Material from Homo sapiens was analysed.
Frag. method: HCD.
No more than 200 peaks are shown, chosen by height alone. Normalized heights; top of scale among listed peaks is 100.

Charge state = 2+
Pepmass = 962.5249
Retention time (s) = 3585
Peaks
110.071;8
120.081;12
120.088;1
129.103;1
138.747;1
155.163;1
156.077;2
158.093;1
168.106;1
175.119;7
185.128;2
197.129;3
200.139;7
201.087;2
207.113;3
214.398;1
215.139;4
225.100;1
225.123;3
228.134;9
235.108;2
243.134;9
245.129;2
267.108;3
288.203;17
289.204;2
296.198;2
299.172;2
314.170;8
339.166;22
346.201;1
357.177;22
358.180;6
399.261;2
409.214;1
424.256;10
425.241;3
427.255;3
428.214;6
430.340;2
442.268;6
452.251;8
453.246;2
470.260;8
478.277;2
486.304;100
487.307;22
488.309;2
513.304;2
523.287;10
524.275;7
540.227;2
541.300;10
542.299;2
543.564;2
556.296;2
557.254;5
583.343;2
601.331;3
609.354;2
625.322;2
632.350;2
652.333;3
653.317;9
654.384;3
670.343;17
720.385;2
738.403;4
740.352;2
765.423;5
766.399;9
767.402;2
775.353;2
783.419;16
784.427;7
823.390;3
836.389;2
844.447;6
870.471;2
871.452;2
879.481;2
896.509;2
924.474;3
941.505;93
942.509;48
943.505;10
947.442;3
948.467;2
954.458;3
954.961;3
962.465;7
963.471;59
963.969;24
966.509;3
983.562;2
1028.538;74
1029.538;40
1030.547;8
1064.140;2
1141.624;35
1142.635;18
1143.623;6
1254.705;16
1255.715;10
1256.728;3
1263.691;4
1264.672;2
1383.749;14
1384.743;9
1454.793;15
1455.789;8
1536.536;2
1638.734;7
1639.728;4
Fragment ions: 158.093 y1-NH3, 175.119 y1, 185.128 internal IA, 197.129 internal LT-H2O, 201.087 a2, 215.139 internal LT, 225.123 internal EL-H2O, 243.134 internal EL, 314.170 internal IAE, 339.166 b3-H2O, 357.177 b3, 358.180 b3 13C, 425.241 internal VDPL, 427.255 internal IAEL, 442.268 a4, 452.251 b4-H2O, 470.260 b4, 486.304 y4, 487.307 y4 13C, 488.309 y4 13C2, 513.304 a5, 523.287 b5-H2O, 524.275 b5-NH3, 541.300 b5, 542.299 b5 13C, 601.331 y5, 652.333 b6-H2O, 653.317 b6-NH3, 670.343 b6, 766.399 b7-NH3, 767.402 b7-NH3 13C, 783.419 b7, 784.427 b7 13C, 844.447 y8, 879.481 b8-NH3, 896.509 b8, 924.474 y9-NH3, 941.505 y9, 942.509 y9 13C, 943.505 y9 13C2, 966.509 b9-NH3, 1028.538 y10, 1029.538 y10 13C, 1030.547 y10 13C2, 1141.624 y11, 1142.635 y11 13C, 1254.705 y12, 1255.715 y12 13C, 1256.728 y12 13C2, 1383.749 y13, 1384.743 y13 13C, 1454.793 y14, 1455.789 y14 13C
Best match: [Acetyl]-EGKIAELLSPGSVDPLTR - confident
Calculated mass: 1923.0313 Da
Precursor mass error: +2.0 ppm
Explained intensity: 73%
Cleavages seen: 11 of 17
From protein: Serpin B6 (SERPINB6, P35237)
Neutral mass: 1923.035 Da
Residues whose order the peaks leave open: E1-K3, G11-V13, P15-T17